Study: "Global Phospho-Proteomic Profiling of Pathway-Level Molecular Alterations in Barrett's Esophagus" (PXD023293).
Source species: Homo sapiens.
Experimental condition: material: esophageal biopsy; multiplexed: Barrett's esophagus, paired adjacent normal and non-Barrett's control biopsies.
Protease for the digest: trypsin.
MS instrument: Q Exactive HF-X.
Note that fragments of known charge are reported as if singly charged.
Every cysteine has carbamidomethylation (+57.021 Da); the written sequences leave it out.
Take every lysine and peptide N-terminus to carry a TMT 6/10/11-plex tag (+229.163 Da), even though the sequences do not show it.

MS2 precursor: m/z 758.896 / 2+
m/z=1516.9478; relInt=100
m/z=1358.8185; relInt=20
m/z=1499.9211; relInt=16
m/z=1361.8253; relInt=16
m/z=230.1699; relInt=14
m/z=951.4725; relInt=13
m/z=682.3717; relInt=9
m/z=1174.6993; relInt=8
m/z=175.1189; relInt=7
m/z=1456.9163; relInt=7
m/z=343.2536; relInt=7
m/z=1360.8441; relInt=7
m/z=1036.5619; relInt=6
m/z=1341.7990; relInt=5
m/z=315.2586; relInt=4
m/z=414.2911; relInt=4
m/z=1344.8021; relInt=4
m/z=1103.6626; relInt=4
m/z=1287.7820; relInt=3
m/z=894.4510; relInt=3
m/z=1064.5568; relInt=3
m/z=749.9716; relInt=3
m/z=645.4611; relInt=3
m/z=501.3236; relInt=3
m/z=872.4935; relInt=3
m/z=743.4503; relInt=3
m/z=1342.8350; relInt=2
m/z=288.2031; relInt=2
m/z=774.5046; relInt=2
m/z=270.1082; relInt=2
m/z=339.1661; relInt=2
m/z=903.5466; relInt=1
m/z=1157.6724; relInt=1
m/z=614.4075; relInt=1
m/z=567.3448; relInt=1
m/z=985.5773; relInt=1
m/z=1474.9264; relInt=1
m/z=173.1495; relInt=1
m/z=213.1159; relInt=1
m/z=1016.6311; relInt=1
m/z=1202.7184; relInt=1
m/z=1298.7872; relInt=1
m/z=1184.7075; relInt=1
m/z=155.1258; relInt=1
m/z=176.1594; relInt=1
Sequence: SLHDPDGLVATY 70%; or something else 30%
Labelled peaks: 230.1699: cleaved tag, 567.3448: b3+, 682.3717: b4+, 894.4510: b6+, 951.4725: b7+, 1036.5619: a8+, 1064.5568: b8+